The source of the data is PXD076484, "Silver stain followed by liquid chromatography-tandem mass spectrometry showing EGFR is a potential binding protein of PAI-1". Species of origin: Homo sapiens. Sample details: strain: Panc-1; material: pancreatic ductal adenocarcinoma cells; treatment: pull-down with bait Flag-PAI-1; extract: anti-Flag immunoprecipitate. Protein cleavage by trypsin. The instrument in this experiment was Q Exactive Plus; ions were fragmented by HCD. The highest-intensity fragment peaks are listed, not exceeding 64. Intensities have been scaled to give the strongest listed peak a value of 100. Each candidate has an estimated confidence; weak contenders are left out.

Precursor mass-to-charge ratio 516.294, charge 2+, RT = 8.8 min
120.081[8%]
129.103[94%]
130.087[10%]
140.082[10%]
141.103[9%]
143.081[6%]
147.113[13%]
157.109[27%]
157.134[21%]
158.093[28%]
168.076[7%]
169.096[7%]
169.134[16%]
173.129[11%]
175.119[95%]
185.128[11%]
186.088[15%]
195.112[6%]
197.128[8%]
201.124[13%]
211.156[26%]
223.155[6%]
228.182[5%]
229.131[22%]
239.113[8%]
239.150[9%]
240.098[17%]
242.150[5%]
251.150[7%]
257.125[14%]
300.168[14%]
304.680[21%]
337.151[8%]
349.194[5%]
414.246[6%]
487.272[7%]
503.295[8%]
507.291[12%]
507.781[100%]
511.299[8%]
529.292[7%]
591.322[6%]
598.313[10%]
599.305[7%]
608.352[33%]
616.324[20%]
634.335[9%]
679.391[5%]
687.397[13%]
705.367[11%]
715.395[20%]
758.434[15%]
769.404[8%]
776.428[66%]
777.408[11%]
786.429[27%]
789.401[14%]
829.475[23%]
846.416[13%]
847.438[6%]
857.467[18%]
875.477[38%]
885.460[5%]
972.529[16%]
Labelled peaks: 143.081 [int. AA], 157.109 [y1-H2O], 158.093 [y1-NH3], 175.119 [y1], 228.182 [a2], 229.131 [y2-NH3], 239.150 [b2-NH3], 242.150 [int. VAA], 300.168 [y3-NH3], 349.194 [b7-H2O^2], 503.295 [y5], 507.291 [p-H2O^2], 507.781 [p-NH3^2], 529.292 [b5], 598.313 [b6-H2O], 616.324 [b6], 634.335 [y6], 687.397 [a7], 705.367 [y7], 715.395 [b7], 758.434 [a8], 769.404 [b8-NH3], 786.429 [b8], 829.475 [a9], 857.467 [b9], 875.477 [y9]
Hits:
1. RVAAMSVAAR | 99%
Intensity explained: 49%
Measured neutral mass: 1030.573 Da
Order taken from the database: V2-A3